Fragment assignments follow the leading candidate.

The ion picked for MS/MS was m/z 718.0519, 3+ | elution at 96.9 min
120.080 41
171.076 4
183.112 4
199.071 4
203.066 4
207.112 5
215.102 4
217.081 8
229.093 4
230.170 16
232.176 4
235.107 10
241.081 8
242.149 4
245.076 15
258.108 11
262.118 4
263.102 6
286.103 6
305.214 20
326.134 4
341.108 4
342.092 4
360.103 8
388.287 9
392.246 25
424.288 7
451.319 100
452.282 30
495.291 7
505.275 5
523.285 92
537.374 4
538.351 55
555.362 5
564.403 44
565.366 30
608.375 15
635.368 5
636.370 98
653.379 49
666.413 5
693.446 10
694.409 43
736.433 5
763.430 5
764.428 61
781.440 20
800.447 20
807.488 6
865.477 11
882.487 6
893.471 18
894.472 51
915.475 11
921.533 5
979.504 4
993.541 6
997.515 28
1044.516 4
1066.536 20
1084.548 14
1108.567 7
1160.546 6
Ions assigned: 451.319 is y1 +K[+304.2071] | 564.403 is y2 +L | 693.446 is y3 +E | 807.488 is y4 +N | 921.533 is y5 +N | 452.282 is b1 +[+304.2071]-F | 565.366 is b2 +L | 694.409 is b3 +E | 781.440 is b4 +S | 882.487 is b5 +T | 997.515 is b6 +D | 1084.548 is b7 +S | 763.430 is b4-H2O | 979.504 is b6-H2O | 1066.536 is b7-H2O | 424.288 is a1 | 537.374 is a2 | 666.413 is a3 | 120.080 is immonium F | 305.214 is intact tag
Sequence: [+304.2071]-FLESTDSFNNELK[+304.2071] 0.99
PTMs: a TMTpro tag on the N-terminus and a TMTpro tag on K13
Elemental formula: C84[13C]14H152N18[15N]4O31
Precursor mass error: -0.3 ppm
Explained intensity: 39%
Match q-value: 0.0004
Precursor neutral mass: 2151.134 Da
Residues the ladder does not order: none
Likely interfering peptide: [+304.2071]-SMIQEVDEDFDSK[+304.2071]/3 at m/z 717.70, with 523.285 is b2 | 538.351 is y2 | 636.370 is b3 | 653.379 is y3 | 764.428 is b4 | 800.447 is y4 | 893.471 is b5 | 915.475 is y5 | 1044.516 is y6

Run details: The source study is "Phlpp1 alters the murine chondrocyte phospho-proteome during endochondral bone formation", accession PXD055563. Organism: Mus musculus. Sample conditions: material: chondrocytes; extract: total protein (unenriched); fraction: 04. Protease for the digest: trypsin. The instrument was Orbitrap Fusion Lumos.